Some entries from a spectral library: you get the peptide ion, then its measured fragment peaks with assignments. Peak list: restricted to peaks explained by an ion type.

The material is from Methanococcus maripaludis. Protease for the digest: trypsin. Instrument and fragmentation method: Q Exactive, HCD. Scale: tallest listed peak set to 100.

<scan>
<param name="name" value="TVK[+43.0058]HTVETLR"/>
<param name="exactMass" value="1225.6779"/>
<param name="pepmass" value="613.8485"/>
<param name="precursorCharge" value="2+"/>
<x>86.097 110.072 158.093 173.129 175.120 201.124 239.114 271.177 288.203 372.225 389.252 419.233 428.239 504.784 505.277 509.285 513.790 518.295 563.325 604.842 605.335 617.363 700.399 718.411 837.459 838.450 855.470 1009.545 1026.572</x>
<rel>5 23 3 64 25 26 5 4 4 15 13 33 49 5 26 4 21 15 3 6 30 28 6 87 13 6 100 13 13</rel>
<annotation>"L/I immonium" "H immonium" "y1-17" "a2" "y1" "b2" "int. HT" "y2-17" "y2" "b3" "y3" "y7-18^2" "y7^2" "y8-18^2" "y8-17^2" "b4" "y8^2" "y4" "y9^2" "precursor-18^2" "precursor-17^2" "y5" "y6-18" "y6" "y7-18" "b7" "y7" "y8-17" "y8"</annotation>
</scan>
Probability: 90%